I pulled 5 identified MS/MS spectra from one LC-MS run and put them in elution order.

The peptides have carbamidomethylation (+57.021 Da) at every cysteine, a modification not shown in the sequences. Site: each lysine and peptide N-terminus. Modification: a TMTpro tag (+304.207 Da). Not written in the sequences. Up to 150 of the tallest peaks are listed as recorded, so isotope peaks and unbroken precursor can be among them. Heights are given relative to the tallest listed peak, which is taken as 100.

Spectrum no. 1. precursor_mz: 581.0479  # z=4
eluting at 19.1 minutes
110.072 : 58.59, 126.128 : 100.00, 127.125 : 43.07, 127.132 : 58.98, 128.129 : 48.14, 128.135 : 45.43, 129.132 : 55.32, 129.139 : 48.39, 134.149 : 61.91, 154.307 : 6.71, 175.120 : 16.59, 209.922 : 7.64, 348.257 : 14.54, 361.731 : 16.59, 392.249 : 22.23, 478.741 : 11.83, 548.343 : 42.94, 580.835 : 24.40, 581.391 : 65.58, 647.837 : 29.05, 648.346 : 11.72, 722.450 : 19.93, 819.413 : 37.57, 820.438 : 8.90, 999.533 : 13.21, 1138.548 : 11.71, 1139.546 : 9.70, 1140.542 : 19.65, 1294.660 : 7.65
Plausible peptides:
  SPSGGEHAPSEDSGKDR | 90%
Molecular formula: C83[13C]14H155N25[15N]4O36; Theoretical neutral mass: 2320.1541 Da; Species: Mus musculus; Measured neutral mass: 2320.162 Da; Order not shown by the fragments: P2-E6, P9-G14, K15-D16
Ions assigned:
110.072 → immonium H
126.128 → reporter ion
127.125 → reporter ion
127.132 → reporter ion
128.129 → reporter ion
128.135 → reporter ion
129.132 → reporter ion
129.139 → reporter ion
134.149 → reporter ion
175.120 → y1
361.731 → y3^2+
392.249 → b1
478.741 → b7^2+
548.343 → a3
647.837 → y9^2+
722.450 → y3
819.413 → b6
1294.660 → y9

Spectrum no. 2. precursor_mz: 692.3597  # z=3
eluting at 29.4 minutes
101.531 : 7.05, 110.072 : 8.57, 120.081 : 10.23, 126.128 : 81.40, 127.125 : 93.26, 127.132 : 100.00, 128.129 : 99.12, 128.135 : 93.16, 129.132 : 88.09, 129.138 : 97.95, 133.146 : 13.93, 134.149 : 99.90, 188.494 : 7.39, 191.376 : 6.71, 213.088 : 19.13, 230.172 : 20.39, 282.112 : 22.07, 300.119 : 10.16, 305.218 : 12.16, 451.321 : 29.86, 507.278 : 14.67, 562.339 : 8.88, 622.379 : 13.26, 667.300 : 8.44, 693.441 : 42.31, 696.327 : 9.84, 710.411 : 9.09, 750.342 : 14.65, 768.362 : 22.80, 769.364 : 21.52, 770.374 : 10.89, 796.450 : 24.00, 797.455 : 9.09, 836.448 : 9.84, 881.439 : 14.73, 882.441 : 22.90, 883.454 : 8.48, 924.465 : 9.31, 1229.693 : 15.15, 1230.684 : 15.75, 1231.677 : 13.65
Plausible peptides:
  SDCTLPDSVSSGNK | 99%
Molecular formula: C73[13C]14H145N19[15N]4O32S; Theoretical neutral mass: 2074.0498 Da; Species: Mus musculus; Measured neutral mass: 2074.057 Da; Order not shown by the fragments: S1-D2, P6-V9, G12-N13
Ions assigned:
126.128 → reporter ion
127.125 → reporter ion
127.132 → reporter ion
128.129 → reporter ion
128.135 → reporter ion
129.132 → reporter ion
129.138 → reporter ion
133.146 → reporter ion
134.149 → reporter ion
282.112 → PDS-H2O internal
300.119 → PDS internal
451.321 → y1
507.278 → b2
622.379 → y3
667.300 → b3
750.342 → b4-H2O
768.362 → b4
769.364 → b4 isotope
770.374 → b4 2nd isotope
796.450 → y5
797.455 → y5 isotope
881.439 → b5

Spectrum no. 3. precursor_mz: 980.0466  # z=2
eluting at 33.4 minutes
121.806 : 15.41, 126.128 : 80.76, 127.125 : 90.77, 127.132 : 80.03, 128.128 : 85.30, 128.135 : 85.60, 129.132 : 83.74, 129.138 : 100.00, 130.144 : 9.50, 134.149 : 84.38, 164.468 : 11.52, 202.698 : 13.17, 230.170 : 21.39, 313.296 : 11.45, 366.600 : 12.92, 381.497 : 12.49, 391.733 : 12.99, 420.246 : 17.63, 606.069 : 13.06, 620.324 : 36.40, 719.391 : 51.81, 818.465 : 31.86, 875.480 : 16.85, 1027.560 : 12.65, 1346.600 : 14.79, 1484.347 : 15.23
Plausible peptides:
  DAEVVGMTTTGAAK | 90%
Molecular formula: C71[13C]14H145N17[15N]4O28S; Theoretical neutral mass: 1958.0640 Da; Species: Mus musculus; Measured neutral mass: 1958.079 Da; Order not shown by the fragments: A2-E3, M7-K14
Ions assigned:
126.128 → reporter ion
127.125 → reporter ion
127.132 → reporter ion
128.128 → reporter ion
128.135 → reporter ion
129.132 → reporter ion
129.138 → reporter ion
130.144 → reporter ion
134.149 → reporter ion
420.246 → b1
620.324 → b3
719.391 → b4
818.465 → b5
875.480 → b6

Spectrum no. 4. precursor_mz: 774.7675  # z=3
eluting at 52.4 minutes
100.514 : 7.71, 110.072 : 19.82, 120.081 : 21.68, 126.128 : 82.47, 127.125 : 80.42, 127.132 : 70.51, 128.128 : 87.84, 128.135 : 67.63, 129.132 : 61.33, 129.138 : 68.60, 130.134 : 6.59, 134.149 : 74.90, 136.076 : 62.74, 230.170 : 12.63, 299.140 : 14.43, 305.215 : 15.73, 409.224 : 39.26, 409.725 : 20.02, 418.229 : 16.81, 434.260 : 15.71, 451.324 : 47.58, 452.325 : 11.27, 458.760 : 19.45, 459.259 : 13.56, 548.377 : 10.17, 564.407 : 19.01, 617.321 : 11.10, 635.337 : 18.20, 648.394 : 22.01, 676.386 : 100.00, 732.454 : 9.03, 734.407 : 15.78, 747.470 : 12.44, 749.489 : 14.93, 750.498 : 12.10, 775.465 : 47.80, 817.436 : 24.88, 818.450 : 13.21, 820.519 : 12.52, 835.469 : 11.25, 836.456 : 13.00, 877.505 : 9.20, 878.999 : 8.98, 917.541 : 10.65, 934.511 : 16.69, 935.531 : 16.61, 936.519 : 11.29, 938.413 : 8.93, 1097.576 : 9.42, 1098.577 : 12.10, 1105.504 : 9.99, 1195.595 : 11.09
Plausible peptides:
  DAGSVTVYYEIAGQLK | 99%
Molecular formula: C93[13C]14H170N20[15N]4O32; Theoretical neutral mass: 2321.2764 Da; Species: Mus musculus; Measured neutral mass: 2321.281 Da; Order not shown by the fragments: D1-S4, T6-V7, Y9-I11, G13-Q14
Ions assigned:
126.128 → reporter ion
127.125 → reporter ion
127.132 → reporter ion
128.128 → reporter ion
128.135 → reporter ion
129.132 → reporter ion
129.138 → reporter ion
130.134 → reporter ion
134.149 → reporter ion
136.076 → immonium Y
305.215 → intact tag
451.324 → y1
452.325 → y1 isotope
564.407 → y2
617.321 → b4-H2O
635.337 → b4
732.454 → y4-NH3
734.407 → b5
749.489 → y4
750.498 → y4 isotope
817.436 → b6-H2O
820.519 → y5
878.999 → y13-H2O^2+
934.511 → b7
1097.576 → b8
1098.577 → b8 isotope

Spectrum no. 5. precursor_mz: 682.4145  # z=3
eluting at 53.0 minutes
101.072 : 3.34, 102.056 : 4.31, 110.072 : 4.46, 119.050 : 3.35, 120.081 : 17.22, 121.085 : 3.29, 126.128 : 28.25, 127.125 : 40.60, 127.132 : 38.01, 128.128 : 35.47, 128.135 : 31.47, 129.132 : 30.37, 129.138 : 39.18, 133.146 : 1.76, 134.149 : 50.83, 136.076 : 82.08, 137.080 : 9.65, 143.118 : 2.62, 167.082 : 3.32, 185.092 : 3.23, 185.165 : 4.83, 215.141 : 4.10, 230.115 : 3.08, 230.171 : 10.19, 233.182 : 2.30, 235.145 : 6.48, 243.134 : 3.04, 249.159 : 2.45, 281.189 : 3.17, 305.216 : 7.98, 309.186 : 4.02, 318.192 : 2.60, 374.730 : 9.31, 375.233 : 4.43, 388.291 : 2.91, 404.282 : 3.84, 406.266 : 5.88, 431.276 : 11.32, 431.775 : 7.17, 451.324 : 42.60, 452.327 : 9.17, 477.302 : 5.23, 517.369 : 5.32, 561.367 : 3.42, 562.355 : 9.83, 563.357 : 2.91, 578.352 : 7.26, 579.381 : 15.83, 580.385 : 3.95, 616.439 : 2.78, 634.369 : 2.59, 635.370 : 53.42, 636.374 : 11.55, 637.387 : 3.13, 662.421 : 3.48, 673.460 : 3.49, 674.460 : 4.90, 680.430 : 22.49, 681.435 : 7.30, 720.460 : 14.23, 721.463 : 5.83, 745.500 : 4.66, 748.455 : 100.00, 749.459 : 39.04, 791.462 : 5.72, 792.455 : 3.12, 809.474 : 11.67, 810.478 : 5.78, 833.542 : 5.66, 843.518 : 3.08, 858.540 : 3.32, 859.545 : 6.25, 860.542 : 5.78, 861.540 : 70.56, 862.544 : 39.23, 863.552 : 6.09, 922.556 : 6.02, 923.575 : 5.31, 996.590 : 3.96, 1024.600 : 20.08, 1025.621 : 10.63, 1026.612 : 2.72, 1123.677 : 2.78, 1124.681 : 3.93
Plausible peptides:
  TATGLLYVIETQK | 99%
Molecular formula: C81[13C]14H159N17[15N]4O27; Theoretical neutral mass: 2044.2065 Da; Species: Mus musculus; Measured neutral mass: 2044.222 Da; Order not shown by the fragments: none
Ions assigned:
101.072 → immonium Q
102.056 → immonium E
126.128 → reporter ion
127.125 → reporter ion
127.132 → reporter ion
128.128 → reporter ion
128.135 → reporter ion
129.132 → reporter ion
129.138 → reporter ion
133.146 → reporter ion
134.149 → reporter ion
136.076 → immonium Y
137.080 → immonium Y isotope
215.141 → IE-CO internal
230.115 → TQ internal
243.134 → IE internal
305.216 → intact tag
406.266 → b1
451.324 → y1
452.327 → y1 isotope
477.302 → b2
561.367 → y2-H2O
562.355 → y2-NH3
563.357 → y2-NH3 isotope
578.352 → b3
579.381 → y2
580.385 → y2 isotope
635.370 → b4
636.374 → b4 isotope
662.421 → y3-H2O
680.430 → y3
681.435 → y3 isotope
720.460 → a5
721.463 → a5 isotope
748.455 → b5
749.459 → b5 isotope
791.462 → y4-H2O
792.455 → y4-NH3
809.474 → y4
810.478 → y4 isotope
833.542 → a6
861.540 → b6
862.544 → b6 isotope
863.552 → b6 2nd isotope
922.556 → y5
1024.600 → b7
1123.677 → b8

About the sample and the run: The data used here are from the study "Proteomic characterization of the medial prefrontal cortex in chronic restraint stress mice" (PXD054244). Sample species: Mus musculus. The sample: material: medial prefrontal cortex. Digestion enzyme: trypsin. For these measurements the instrument was Orbitrap Fusion Lumos.